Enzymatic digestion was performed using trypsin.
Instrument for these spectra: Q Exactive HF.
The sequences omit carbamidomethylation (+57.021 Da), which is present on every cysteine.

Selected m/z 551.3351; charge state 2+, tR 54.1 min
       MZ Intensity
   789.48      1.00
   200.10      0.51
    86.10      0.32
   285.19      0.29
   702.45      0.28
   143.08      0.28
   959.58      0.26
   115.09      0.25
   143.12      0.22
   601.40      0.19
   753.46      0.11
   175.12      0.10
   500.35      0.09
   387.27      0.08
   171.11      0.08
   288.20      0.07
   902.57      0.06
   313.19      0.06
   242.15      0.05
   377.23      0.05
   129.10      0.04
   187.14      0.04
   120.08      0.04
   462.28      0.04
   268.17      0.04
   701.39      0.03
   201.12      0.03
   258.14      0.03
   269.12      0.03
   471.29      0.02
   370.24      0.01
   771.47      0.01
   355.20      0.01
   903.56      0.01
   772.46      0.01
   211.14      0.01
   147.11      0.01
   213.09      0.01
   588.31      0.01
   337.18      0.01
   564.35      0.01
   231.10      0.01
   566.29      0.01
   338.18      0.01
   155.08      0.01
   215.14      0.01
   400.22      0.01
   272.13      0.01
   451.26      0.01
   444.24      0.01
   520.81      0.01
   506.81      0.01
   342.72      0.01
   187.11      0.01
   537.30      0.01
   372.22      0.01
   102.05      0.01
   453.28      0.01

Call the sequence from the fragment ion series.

Precursor m/z 551.3351, charge 2+, neutral mass 1100.656 Da.

The y ions, taken from the C-terminus, build up from water plus a proton (19.018):
y1 175.12: +156.10 = R
y2 288.20: +113.08 = L/I
y3 387.27: +99.07 = V
y4 500.35: +113.08 = L/I
y5 601.40: +101.05 = T
y6 702.45: +101.05 = T
y7 789.48: +87.03 = S
y8 902.57: +113.09 = L/I
y9 959.58: +57.01 = G
What is left from the last y ion to MH+: 142.08 = maybe A + A

Series: b; read from: N-terminus; start: a proton (1.007):
b2 143.08: +142.07 = maybe A + A
b3 200.10: +57.02 = G
b4 313.19: +113.09 = L/I
b5 400.22: +87.03 = S

From these steps alone: [142.07]GLSTTLVLR. L is written for L/I.

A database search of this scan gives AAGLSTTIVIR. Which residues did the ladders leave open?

AA accounts for the 142.07 gap (calc. 142.074).
Calculated mass 1100.655 Da; observed 1100.656 Da.

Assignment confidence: 99%
Labelled peaks: y1 = 175.12; y2 = 288.20; y3 = 387.27; y4 = 500.35; y5 = 601.40; y6 = 702.45; y7 = 789.48; y8 = 902.57; y9 = 959.58; b2 = 143.08; b3 = 200.10; b4 = 313.19; b5 = 400.22; y3-NH3 = 370.24; y6-H2O^2+ = 342.72; y7-H2O = 771.47; y7-NH3 = 772.46; y9-H2O^2+ = 471.29; y10-H2O^2+ = 506.81; a2 = 115.09; a4 = 285.19; a5 = 372.22; internal GL-CO = 143.12; internal GL = 171.11; internal TI-CO = 187.14; internal LS = 201.12; internal TI = 215.14; internal AGL = 242.15; internal GLS = 258.14; imm. L/I = 86.10